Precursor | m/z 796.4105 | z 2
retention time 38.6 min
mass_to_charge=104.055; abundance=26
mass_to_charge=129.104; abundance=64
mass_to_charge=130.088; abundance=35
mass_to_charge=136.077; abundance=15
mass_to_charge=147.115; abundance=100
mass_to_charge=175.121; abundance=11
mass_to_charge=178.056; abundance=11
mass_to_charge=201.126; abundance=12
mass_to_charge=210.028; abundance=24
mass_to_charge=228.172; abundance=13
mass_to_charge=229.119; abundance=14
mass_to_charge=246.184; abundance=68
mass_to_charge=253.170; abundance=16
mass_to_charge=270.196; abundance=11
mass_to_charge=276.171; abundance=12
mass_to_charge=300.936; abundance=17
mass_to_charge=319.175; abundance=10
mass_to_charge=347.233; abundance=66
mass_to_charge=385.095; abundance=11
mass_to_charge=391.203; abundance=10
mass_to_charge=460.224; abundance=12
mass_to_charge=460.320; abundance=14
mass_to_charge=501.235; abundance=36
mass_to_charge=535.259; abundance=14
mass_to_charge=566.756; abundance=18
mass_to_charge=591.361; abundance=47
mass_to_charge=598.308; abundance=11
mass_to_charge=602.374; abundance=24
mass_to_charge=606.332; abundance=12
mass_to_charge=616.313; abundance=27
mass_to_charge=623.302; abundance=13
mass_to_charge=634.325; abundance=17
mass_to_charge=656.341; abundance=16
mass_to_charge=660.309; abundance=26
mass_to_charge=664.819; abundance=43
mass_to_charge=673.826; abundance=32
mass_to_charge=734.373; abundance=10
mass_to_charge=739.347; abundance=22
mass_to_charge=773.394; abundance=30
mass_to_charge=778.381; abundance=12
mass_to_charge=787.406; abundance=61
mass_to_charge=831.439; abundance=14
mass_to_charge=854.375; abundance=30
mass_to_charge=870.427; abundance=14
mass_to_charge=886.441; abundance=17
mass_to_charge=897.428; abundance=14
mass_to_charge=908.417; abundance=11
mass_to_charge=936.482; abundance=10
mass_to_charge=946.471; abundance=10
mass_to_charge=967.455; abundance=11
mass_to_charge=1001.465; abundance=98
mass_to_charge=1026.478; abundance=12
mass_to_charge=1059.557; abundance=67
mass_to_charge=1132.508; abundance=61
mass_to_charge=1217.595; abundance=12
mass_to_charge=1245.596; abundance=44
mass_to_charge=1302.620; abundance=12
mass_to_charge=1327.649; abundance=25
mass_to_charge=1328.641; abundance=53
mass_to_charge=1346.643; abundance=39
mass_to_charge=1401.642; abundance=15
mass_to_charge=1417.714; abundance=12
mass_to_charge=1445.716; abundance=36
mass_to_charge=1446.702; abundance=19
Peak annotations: 147.115 [y1]; 1001.465 [b8]; 246.184 [y2]; 347.233 [y3]; 129.104 [y1-H2O]; 787.406 [precursor-H2O++]; 1132.508 [b9]; 1328.641 [b11-H2O]; 591.361 [y5]; 1245.596 [b10]; 664.819 [b11-H2O++]; 1346.643 [b11]; 1445.716 [b12]; 501.235 [b8++]; 130.088 [y1-NH3]; 673.826 [b11++]; 104.055 [imm(M)]; 566.756 [b9++]; 886.441 [b7]; 656.341 [b5]; 253.170 [b2-NH3]; 460.320 [y4]; 623.302 [b10++]; 228.172 [y2-H2O]; 1217.595 [a10]; 201.126 [internal-TV]; 1417.714 [a12]; 270.196 [b2]; 936.482 [y8]
Best match: IRQEETEDMLTVK, 0.99
PTMs: none | Error: +8.9 ppm | Share of listed intensity explained: 64% | Backbone bonds with an ion: 8 of 12 | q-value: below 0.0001 | From protein: RepB family plasmid replication initiator protein (KIJ07_04655, A0ABS7V2X4) | Neutral mass: 1590.806 Da

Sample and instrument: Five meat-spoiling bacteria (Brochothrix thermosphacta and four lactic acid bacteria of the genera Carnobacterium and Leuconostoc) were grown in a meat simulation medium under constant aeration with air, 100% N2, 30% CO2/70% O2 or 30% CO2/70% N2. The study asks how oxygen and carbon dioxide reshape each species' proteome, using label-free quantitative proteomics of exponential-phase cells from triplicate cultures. Sample details: material: bacterial cells; medium: meat simulation medium; time: exponential growth phase. Cleaved with trypsin. The fragmentation method was HCD, and the measurements were made on Q Exactive HF-X.